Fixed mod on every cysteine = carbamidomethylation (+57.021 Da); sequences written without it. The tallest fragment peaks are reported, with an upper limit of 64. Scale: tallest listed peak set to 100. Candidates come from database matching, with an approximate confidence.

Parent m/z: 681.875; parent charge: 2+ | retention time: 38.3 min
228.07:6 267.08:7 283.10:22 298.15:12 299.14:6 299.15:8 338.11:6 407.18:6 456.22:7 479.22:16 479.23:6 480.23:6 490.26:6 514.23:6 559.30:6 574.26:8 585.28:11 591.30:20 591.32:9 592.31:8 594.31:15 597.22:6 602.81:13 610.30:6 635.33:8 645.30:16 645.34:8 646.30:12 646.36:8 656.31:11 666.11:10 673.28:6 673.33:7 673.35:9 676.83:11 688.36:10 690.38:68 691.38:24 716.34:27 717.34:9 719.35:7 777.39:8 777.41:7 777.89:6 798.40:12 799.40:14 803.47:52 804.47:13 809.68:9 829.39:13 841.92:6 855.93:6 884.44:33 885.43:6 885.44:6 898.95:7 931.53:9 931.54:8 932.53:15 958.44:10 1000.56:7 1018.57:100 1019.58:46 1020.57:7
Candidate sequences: {"ASSVSQIVTTLEK": "99%"}
Chemical formula: C58H103N15O22; Calculated monoisotopic mass: 1361.7402 Da; Explained intensity: 46%; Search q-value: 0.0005; Source protein: ATP synthase subunit alpha, chloroplastic (atpA, P30392); Position in protein: 203-215; Precursor neutral mass: 1361.735 Da; Residues whose order the peaks leave open: A1-S2, T10-K13
Peak assignments: 228.07 -> b3-18; 490.26 -> y4; 559.30 -> y10(2+); 574.26 -> y5-17; 591.30 -> y5; 602.81 -> y11(2+); 645.34 -> a7; 656.31 -> b7-17; 690.38 -> y6; 691.38 -> y6 isotope; 803.47 -> y7; 804.47 -> y7 isotope; 931.53 -> y8; 1000.56 -> y9-18; 1018.57 -> y9; 1019.58 -> y9 isotope

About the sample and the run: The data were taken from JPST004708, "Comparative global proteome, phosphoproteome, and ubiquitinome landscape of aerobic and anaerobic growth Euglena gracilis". Taxon: Euglena gracilis. Experimental condition: strain: NIES-48; material: cells; treatment: anaerobic (sealed, dark, no shaking, 2 days); medium: nitrogen-free modified Cramer-Myers medium pH 3.5; extract: K-epsilon-GG ubiquitin remnant peptide enrichment; method: timsTOF HT, 60 min gradient, DDA. The enzyme used for digestion was trypsin. Fragment tolerance: 0.5 m/z.